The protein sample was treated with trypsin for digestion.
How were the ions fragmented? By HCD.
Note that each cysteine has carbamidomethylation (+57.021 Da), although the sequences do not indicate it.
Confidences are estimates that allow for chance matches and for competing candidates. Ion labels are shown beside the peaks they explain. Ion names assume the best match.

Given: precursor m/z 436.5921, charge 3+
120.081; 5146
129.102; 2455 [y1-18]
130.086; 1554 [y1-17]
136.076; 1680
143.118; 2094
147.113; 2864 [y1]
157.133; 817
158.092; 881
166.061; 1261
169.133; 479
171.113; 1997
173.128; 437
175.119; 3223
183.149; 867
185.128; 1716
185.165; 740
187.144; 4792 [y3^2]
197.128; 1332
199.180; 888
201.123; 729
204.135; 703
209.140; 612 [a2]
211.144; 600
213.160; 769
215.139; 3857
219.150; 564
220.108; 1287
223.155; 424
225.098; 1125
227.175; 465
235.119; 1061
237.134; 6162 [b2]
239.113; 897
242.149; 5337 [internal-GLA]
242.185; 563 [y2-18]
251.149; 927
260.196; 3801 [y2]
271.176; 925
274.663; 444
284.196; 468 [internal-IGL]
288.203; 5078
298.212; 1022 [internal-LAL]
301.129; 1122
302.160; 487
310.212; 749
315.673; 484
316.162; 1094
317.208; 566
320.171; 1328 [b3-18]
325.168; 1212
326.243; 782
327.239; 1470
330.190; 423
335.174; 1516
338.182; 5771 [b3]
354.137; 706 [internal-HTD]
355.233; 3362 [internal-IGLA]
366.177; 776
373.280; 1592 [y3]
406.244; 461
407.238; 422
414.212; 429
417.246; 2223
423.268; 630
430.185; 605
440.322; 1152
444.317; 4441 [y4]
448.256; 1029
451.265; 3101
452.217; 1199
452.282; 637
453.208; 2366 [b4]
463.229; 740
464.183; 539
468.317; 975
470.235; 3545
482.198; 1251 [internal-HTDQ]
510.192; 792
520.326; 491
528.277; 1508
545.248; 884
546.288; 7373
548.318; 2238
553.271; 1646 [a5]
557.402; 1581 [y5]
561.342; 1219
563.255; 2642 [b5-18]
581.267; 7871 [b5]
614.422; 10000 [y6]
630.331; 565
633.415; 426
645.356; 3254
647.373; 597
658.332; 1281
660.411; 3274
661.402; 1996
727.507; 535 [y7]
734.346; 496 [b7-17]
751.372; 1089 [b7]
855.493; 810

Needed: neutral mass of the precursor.
1306.754 Da, calculated as (m/z − 1.00728) × 3.

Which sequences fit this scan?
VHTDQIGLALLK
Confidence in the match: near certain

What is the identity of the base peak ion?
That's y6 at m/z 614.422, in other words the last 6 residues (GLALLK), charge 1+.